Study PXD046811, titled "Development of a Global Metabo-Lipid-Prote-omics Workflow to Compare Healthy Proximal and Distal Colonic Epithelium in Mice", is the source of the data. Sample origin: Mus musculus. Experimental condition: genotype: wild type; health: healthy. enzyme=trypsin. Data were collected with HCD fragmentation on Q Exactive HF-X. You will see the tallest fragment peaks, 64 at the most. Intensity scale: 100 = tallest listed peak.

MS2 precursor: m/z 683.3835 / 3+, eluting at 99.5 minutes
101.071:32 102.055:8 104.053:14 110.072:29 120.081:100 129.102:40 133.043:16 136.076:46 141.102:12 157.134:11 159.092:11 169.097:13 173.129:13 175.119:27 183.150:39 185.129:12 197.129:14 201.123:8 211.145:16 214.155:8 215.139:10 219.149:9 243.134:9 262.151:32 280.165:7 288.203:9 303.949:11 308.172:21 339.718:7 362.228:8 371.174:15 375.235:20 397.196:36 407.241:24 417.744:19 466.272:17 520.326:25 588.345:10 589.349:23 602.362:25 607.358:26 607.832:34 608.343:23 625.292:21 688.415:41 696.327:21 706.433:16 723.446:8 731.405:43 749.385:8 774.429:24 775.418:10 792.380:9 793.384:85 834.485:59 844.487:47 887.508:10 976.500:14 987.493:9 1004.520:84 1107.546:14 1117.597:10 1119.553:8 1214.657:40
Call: AVHVLSVQPLC(+57.02)LENLSLR
Match confidence: confident
Also possible: none close
Modifications: carbamidomethylation on C11
Elemental formula: C90H154N26O26S
Backbone bonds with an ion: 13 of 17
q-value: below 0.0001
From protein: Ran guanine nucleotide release factor (Rangrf, Q9JIB0)
Neutral mass: 2047.129 Da
Residues the ladder does not order: A1-H3, V7-Q8, N14-L15
Matched peaks:
- 101.071: Q immonium
- 102.055: E immonium
- 110.072: H immonium
- 133.043: C(cam) immonium
- 173.129: internal LS-CO
- 175.119: y1+
- 183.150: internal PL-CO
- 201.123: internal LS
- 211.145: internal PL
- 215.139: internal LE-CO
- 243.134: internal LE
- 288.203: y2+
- 308.172: b3+
- 371.174: internal PLC(+57.02)
- 375.235: y3+
- 407.241: b4+
- 417.744: b8++
- 466.272: b9++
- 520.326: b5+
- 589.349: b6-H2O+
- 602.362: y5+
- 607.358: b6+
- 607.832: y10++
- 688.415: b7-H2O+
- 731.405: y6+
- 834.485: b8+
- 844.487: y7+
- 987.493: y8-NH3+
- 1004.520: y8+
- 1117.597: y9+
- 1214.657: y10+
Likely co-fragmented peptide: LALEKYEEMFPAFTDSR (3+, m/z 683.00): b2+ 185.129, y2+ 262.151, y5+ 625.292, y6+ 696.327, y7+ 793.384, b8+ 976.500, b9+ 1107.546